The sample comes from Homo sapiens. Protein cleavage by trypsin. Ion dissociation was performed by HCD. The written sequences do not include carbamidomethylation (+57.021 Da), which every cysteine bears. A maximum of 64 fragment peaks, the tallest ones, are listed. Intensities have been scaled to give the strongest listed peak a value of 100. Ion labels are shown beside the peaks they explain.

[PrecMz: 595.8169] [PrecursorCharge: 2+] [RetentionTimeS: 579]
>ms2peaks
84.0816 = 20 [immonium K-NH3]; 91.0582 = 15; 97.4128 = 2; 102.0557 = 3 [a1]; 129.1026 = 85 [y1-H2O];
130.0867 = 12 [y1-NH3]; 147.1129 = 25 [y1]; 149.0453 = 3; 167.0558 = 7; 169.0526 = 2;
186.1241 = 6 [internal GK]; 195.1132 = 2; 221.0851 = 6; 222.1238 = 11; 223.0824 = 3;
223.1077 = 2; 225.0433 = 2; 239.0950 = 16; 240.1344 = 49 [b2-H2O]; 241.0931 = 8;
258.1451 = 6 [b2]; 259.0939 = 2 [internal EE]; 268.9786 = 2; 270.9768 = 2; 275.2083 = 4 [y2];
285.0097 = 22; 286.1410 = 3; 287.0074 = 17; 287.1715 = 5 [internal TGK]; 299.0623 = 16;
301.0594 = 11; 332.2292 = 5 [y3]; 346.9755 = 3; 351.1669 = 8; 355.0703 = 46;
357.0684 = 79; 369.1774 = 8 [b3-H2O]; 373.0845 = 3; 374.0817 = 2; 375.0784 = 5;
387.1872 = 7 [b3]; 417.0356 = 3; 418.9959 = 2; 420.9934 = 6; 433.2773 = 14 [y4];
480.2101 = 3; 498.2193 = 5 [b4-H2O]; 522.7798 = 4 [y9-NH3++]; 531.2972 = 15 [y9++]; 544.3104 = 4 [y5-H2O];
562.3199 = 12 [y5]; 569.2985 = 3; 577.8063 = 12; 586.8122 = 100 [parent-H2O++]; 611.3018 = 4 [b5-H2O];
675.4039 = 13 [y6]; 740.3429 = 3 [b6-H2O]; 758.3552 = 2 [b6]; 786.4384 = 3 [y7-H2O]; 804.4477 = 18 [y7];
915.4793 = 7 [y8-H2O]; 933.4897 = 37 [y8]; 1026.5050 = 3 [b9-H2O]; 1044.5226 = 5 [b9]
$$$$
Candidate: EKEELETGKK, probability 0.99
Chemical formula: C50H87N13O20; Precursor mass error: +0.2 ppm; Share of listed intensity explained: 60%; Bond coverage: 9 of 9; Protein match: Eukaryotic translation initiation factor 5B (EIF5B, O60841); Residues: 255-264; Protein's organism: Homo sapiens; Measured neutral mass: 1189.619 Da